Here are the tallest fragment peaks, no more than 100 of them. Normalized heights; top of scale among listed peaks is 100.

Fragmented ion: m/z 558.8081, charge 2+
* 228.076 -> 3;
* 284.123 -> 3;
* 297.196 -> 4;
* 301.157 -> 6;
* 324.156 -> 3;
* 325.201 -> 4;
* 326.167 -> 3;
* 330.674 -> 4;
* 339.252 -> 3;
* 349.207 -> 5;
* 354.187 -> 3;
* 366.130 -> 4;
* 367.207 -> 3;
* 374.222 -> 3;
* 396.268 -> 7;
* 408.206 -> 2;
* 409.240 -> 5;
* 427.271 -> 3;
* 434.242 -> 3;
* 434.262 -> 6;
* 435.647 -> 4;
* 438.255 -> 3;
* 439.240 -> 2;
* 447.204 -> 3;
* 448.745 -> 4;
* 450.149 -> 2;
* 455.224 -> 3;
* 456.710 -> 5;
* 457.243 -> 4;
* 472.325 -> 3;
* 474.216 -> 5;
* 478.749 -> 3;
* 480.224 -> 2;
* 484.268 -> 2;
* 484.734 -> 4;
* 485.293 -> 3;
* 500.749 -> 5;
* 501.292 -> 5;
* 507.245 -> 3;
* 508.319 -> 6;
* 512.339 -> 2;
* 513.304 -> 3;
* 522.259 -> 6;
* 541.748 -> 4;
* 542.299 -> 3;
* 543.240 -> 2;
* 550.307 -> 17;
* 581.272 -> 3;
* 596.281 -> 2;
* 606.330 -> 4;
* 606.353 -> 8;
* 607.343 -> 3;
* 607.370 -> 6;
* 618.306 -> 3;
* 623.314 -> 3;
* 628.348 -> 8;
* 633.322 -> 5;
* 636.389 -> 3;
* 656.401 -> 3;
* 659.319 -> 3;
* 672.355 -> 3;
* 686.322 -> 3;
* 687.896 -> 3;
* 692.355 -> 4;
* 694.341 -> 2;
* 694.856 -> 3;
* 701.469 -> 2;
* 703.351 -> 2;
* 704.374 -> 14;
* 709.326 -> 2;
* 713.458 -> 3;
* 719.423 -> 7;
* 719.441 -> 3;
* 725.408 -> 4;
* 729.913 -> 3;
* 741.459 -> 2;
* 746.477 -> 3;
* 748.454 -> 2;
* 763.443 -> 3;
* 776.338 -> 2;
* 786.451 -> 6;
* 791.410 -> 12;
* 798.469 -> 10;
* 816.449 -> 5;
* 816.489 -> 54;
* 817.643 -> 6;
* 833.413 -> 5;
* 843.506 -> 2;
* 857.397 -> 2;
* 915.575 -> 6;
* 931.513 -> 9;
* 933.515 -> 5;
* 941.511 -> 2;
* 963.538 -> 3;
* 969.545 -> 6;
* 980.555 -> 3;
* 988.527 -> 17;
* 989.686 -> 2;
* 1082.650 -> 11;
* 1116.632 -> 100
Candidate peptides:
- KGDPIGNFLR (95%)
Modifications: none
Formula: C50H81N15O14
Calculated monoisotopic mass: 1115.6087 Da
Bond coverage: 5 of 9
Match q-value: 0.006
Protein match: Protein XAP5 CIRCADIAN TIMEKEEPER (XCT, Q8H110)
Protein positions: 215-224
Observed mass: 1115.602 Da
Order not fixed by the main ion series: G6-R10
Fragment ions: 284.123 is b3-NH3, 301.157 is b3, 457.243 is y8-H2O++, 550.307 is parent-NH3++, 606.330 is y5, 719.423 is y6, 816.489 is y7, 931.513 is y8, 988.527 is y9

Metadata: Species sampled: Arabidopsis thaliana. The study seeks proteins that interact with the kinase BSK1 in Arabidopsis. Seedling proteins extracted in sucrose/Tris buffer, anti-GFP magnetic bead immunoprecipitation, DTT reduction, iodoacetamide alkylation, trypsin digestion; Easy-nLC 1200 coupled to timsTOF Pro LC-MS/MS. The sample: material: seedlings; time: 10 days; extract: anti-GFP immunoprecipitation. Enzyme used for proteolysis: trypsin. MS instrument: timsTOF Pro | fragmentation: CID.